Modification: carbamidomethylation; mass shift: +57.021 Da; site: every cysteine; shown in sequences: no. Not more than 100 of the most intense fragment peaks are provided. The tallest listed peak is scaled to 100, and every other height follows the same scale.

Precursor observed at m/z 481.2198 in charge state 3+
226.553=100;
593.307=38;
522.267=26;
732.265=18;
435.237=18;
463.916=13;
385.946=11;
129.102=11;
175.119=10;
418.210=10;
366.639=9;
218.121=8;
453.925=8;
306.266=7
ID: DHHDTGSVASPYR
Match confidence: 90%
Modified residues: none
Chemical formula: C60H88N20O22
Backbone bonds with an ion: 4 of 12
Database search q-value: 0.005
Protein's organism: Fervidobacterium gondwanense
Precursor neutral mass: 1440.638 Da
Assignments: y1 (175.119), y3 (435.237), y3²⁺ (218.121), y4 (522.267), y5 (593.307), y3-NH3 (418.210), b7-H2O (732.265), b7-H2O²⁺ (366.639)

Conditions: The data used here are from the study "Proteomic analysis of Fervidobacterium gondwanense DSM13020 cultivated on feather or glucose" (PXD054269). The sample was taken from Fervidobacterium gondwanense DSM 13020. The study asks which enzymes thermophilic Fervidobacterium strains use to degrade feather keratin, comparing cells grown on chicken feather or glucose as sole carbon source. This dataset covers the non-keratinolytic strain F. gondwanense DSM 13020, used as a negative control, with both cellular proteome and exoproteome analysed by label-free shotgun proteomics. The sample: strain: DSM 13020; genome: CP126501. The protease here was trypsin. Measurements were performed with Orbitrap Exploris 480 as the instrument.